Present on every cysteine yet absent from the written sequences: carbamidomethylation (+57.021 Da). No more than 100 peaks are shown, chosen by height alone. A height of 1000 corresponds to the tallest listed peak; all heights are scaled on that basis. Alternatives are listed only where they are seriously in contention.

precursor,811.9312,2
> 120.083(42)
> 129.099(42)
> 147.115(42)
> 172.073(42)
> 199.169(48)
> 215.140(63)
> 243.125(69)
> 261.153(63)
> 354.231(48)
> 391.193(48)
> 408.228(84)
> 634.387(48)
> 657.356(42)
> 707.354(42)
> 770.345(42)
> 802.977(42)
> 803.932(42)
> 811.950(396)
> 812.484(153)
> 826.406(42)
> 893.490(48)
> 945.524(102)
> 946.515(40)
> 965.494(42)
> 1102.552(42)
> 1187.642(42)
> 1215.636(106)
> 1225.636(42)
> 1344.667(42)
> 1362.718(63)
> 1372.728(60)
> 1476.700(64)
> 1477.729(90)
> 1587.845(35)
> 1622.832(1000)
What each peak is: [(147.12, "y1 +K"), (261.15, "y2 +N"), (408.23, "y3 +F"), (634.39, "y5 +LL"), (826.41, "b7"), (1102.55, "b9 +YL"), (1215.64, "b10 +L"), (1362.72, "b11 +F"), (1476.70, "b12 +N"), (129.10, "y1-18"), (391.19, "y3-17"), (707.35, "b6-18"), (1344.67, "b11-18"), (1187.64, "a10"), (1622.83, "p"), (120.08, "F immonium")]
Peptide: ERDNPLTYLLFNK
Estimated probability: 99%
Error: +0.9 ppm | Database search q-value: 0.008

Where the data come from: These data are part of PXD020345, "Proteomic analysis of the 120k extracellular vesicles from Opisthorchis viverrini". The analysed material came from Opisthorchis viverrini. Recorded for this sample: material: 120k extracellular vesicles from adult worm excretory/secretory products; medium: RPMI 1640 with 1% glucose; extract: intravesicular cargo proteins (sonication release); fraction: gel slice 3. Cleavage enzyme: trypsin. The spectra were recorded on TripleTOF 6600.